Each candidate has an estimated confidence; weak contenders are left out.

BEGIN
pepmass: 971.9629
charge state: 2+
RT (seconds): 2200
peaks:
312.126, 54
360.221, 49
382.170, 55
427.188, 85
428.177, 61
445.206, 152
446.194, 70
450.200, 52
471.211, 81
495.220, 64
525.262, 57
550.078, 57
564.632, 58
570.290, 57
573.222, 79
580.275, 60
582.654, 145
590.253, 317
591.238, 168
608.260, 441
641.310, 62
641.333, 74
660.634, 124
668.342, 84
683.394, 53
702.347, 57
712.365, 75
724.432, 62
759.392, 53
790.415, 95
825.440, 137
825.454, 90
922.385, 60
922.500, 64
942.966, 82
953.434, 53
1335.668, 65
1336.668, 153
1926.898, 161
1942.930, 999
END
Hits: {"TGTNAYPTFSNPANFNVK": 0.60}
Precursor neutral mass: 1941.911 Da
Peaks accounted for: 360.221 is y3, 1335.668 is y12, 668.342 is y12(2+), 445.206 is b5, 608.260 is b6, 953.434 is b9, 427.188 is b5-H2O, 428.177 is b5-NH3, 590.253 is b6-H2O, 591.238 is b6-NH3, 580.275 is a6, 1942.930 is p, 450.200 is int TNAY

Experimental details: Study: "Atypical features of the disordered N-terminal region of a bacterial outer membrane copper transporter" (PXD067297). The sample derives from Caulobacter vibrioides NA1000. Sample conditions: strain: NA1000; medium: PYE. Proteins were subjected to digestion with trypsin. Spectra were acquired on timsTOF Pro.